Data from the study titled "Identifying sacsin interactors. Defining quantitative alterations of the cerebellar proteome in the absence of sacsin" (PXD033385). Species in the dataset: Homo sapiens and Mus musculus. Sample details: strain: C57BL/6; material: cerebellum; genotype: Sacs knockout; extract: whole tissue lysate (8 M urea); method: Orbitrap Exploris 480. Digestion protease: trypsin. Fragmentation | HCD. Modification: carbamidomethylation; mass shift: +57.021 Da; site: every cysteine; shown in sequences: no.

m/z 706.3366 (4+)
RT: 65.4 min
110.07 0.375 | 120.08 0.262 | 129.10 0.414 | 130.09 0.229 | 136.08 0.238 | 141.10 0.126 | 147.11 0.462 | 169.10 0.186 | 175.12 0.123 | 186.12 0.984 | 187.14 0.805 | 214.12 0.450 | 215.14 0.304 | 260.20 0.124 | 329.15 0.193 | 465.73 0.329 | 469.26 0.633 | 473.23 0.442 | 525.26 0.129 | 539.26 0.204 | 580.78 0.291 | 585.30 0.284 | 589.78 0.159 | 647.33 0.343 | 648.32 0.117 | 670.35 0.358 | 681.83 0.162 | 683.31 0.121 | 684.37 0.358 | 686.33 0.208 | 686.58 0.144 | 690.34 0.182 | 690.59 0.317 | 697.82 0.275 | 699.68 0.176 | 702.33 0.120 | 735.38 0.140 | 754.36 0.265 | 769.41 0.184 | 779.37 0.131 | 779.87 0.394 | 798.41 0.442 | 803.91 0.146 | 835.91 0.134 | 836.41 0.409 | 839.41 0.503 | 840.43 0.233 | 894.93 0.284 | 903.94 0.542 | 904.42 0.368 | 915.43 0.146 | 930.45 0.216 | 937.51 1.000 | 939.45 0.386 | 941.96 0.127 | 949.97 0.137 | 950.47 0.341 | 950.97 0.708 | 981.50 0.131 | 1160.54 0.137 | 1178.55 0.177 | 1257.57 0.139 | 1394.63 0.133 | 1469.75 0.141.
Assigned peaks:
903.94: y15^2
839.41: y14^2
147.11: y1
798.41: b7
473.23: b8^2
129.10: y1-18
939.45: y16^2
110.07: imm H
684.37: b6
690.59: p-64^4+i
585.30: b5
894.93: y15-18^2
697.82: y11^2
754.36: y12^2
120.08: imm F
130.09: y1-17
930.45: y16-18^2
690.34: p-64^4
1257.57: y10
1394.63: y11
683.31: y5
Likeliest peptide: ERVEAVNM(ox)AEGIIHDTETKMEEFK
Estimated probability: 0.90
Modified residues: oxidation on M8
Elemental formula: C119H192N32O43S2
Theoretical neutral mass: 2821.3262 Da
Mass error: -3.2 ppm
Share of listed intensity explained: 35%
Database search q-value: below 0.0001
Precursor neutral mass: 2821.317 Da